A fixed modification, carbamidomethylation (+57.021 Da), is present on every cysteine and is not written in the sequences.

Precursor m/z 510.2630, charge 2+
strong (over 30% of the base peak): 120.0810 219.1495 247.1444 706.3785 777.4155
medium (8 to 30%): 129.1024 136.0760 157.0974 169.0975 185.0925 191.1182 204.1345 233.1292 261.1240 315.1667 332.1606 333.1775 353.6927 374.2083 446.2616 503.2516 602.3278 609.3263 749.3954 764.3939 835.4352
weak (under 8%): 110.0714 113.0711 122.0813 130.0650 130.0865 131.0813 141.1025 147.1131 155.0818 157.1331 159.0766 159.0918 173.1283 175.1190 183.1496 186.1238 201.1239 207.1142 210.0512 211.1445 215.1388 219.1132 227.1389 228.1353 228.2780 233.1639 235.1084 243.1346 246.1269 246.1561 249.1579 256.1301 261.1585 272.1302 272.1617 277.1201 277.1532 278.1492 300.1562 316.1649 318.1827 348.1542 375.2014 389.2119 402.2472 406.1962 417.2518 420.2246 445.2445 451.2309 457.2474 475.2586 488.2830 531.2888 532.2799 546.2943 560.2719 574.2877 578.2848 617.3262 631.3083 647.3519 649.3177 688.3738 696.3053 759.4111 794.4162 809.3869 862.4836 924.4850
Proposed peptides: none found
Precursor neutral mass: 1018.511 Da

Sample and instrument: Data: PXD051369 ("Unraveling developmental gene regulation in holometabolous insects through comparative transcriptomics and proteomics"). Organism(s): Bombyx mori. Digestion of the proteins employed trypsin. Instrument = Orbitrap Exploris 480; fragmentation = HCD.